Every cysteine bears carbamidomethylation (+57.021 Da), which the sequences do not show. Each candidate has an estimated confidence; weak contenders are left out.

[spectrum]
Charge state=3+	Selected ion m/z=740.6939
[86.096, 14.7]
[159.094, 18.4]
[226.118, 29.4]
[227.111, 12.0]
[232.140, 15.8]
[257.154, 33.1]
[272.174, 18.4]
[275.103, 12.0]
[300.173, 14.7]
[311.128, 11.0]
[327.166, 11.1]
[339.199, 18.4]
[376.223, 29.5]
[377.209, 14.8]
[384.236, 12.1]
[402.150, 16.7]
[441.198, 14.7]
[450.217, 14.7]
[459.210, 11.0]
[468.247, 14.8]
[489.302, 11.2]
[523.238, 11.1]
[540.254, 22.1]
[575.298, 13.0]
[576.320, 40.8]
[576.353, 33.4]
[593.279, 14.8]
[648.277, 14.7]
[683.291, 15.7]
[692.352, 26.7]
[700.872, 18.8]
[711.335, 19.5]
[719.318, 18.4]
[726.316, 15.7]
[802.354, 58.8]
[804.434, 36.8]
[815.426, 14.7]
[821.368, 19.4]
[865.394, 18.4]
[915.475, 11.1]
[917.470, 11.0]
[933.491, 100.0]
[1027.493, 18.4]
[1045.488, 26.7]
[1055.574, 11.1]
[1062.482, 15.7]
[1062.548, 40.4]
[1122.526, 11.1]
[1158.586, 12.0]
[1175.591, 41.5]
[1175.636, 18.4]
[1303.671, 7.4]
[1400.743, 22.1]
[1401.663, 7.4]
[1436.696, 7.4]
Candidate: WLSCTATPQIEEEVSLTQK
Chance of being right: 0.99
Chemical formula: C96H154N24O34S
Intensity explained: 54%
Bonds covered: 12 of 18
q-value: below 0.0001
Neutral mass: 2219.060 Da
Residues the ladder does not order: W1-L2, C4-T5, E13-S15, T17-K19
Peak assignments: 376.223 is y3, 489.302 is y4, 804.434 is y7, 933.491 is y8, 1062.548 is y9, 1175.636 is y10, 1303.671 is y11, 1400.743 is y12, 700.872 is y12^2, 917.470 is y16^2, 300.173 is b2, 648.277 is b5, 719.318 is b6, 1045.488 is b9, 915.475 is y8-H2O, 1158.586 is y10-NH3, 692.352 is y12-NH3^2, 802.354 is b7-H2O, 1027.493 is b9-H2O, 272.174 is a2, 226.118 is int. PQ, 327.166 is int. TPQ, 468.247 is int. PQIE, 86.096 is immonium L/I, 159.094 is immonium W

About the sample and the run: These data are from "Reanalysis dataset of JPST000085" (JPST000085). Organism of origin: Homo sapiens. Sample details: strain: 585A1 induced pluripotent stem cell line; material: cells. The digesting enzyme was trypsin. The mass spectrometer used for acquisition was TripleTOF 5600.